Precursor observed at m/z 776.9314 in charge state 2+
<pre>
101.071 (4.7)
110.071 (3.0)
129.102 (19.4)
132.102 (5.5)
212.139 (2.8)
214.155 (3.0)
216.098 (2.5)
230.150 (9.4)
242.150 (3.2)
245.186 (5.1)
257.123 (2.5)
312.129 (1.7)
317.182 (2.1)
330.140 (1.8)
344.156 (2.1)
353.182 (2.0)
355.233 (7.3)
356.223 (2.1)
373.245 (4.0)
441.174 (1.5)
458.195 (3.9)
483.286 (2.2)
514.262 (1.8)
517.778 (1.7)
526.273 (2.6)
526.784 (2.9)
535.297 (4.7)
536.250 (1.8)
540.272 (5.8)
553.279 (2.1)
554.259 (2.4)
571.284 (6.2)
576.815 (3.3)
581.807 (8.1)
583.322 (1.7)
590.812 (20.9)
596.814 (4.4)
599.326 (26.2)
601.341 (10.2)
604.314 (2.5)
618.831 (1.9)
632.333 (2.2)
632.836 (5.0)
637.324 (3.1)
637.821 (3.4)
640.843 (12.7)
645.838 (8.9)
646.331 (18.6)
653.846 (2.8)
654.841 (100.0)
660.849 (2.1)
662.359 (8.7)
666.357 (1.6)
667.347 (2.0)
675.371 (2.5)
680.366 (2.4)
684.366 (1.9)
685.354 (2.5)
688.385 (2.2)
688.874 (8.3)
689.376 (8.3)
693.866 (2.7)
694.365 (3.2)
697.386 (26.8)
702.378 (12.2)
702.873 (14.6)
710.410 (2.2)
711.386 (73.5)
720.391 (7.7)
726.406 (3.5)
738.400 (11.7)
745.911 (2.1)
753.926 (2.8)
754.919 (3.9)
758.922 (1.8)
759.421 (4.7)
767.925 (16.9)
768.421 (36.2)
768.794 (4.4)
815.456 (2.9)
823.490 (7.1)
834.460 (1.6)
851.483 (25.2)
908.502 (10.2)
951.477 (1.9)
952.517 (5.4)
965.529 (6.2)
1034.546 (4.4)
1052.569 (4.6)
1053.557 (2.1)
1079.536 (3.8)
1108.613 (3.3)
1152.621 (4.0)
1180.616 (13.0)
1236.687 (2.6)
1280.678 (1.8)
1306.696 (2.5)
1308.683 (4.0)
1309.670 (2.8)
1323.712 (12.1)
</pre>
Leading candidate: TKSQRHLGGSQQLL
How sure: near certain, 99%
Modifications: none; Elemental formula: C65H113N23O21; Backbone bonds with an ion: 13 of 13; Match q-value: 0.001; Protein: Semenogelin-1 (SEMG1, P04279); Observed mass: 1551.848 Da; Cleavage: one end was not made by the enzyme
Labelled peaks: 132.102 = y1 | 245.186 = y2 | 373.245 = y3 | 702.378 = y7 | 815.456 = y8 | 952.517 = y9 | 1108.613 = y10 | 1236.687 = y11 | 1323.712 = y12 | 662.359 = y12²⁺ | 726.406 = y13²⁺ | 230.150 = b2 | 317.182 = b3 | 601.341 = b5 | 738.400 = b6 | 851.483 = b7 | 908.502 = b8 | 965.529 = b9 | 526.784 = b10²⁺ | 1180.616 = b11 | 590.812 = b11²⁺ | 1308.683 = b12 | 654.841 = b12²⁺ | 711.386 = b13²⁺ | 355.233 = y3-H2O | 684.366 = y7-H2O | 685.354 = y7-NH3 | 1306.696 = y12-NH3 | 653.846 = y12-NH3²⁺ | 212.139 = b2-H2O | 720.391 = b6-H2O | 834.460 = b7-NH3 | 1034.546 = b10-H2O | 517.778 = b10-H2O²⁺ | 581.807 = b11-H2O²⁺ | 645.838 = b12-H2O²⁺ | 646.331 = b12-NH3²⁺ | 702.873 = b13-NH3²⁺ | 710.410 = a6 | 823.490 = a7 | 1152.621 = a11 | 1280.678 = a12 | 767.925 = parent-H2O²⁺ | 768.421 = parent-NH3²⁺ | 214.155 = int. QL-CO | 216.098 = int. SQ | 242.150 = int. QL | 257.123 = int. QQ | 330.140 = int. GGSQ | 344.156 = int. SQQ | 101.071 = imm(Q) | 110.071 = imm(H)

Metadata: In terms of species, the sample is from Homo sapiens. The sample: material: sperm; extract: acid-extracted protamines, gel bands of protamine 1 and 2. Digestion of the proteins employed chymotrypsin. The mass spectrometer was Orbitrap Fusion Lumos.